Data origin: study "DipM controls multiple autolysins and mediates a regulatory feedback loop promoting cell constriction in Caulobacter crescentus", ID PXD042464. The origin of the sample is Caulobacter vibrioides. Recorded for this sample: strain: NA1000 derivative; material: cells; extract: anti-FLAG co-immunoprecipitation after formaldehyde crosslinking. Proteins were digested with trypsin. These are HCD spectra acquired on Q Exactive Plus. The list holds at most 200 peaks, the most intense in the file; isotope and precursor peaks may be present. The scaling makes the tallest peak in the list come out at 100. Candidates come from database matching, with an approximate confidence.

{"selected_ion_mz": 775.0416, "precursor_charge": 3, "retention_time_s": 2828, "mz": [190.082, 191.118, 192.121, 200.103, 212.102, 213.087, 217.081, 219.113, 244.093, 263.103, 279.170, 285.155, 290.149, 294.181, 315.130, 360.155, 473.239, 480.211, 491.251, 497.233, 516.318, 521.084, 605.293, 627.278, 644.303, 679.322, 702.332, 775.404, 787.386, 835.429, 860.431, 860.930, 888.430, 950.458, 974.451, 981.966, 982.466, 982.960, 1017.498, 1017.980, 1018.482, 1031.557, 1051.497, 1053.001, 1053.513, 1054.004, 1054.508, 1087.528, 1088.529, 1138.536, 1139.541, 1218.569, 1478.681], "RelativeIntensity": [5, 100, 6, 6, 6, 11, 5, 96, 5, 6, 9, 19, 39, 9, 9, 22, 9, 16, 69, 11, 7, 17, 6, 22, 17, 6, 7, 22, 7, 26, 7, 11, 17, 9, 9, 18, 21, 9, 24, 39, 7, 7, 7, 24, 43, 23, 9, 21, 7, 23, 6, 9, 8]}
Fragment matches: y2 at 294.181 | y6 at 787.386 | y7 at 888.430 | y10 at 1218.569 | y12 at 1478.681 | y14++ at 860.431 | y17++ at 981.966 | y18++ at 1017.498 | y19++ at 1053.001 | b2 at 219.113 | b3 at 290.149 | b11-H2O at 1087.528 | a2 at 191.118 | int AQ at 200.103 | int GAD at 244.093 | int AGAD at 315.130 | a2 M+1 at 192.121 | y14++ M+1 at 860.930 | y17++ M+1 at 982.466 | y17++ M+2 at 982.960 | b11-H2O M+1 at 1088.529
Candidates, best first:
1. AFAAGADIKEMSDKTYAQMFK - 90%
Modified residues: none | Formula: C103H159N25O32S2 | Theoretical neutral mass: 2322.1024 Da | Error: +0.2 ppm | Cleavages seen: 9 of 20 | Species: Caulobacter vibrioides | Measured neutral mass: 2322.103 Da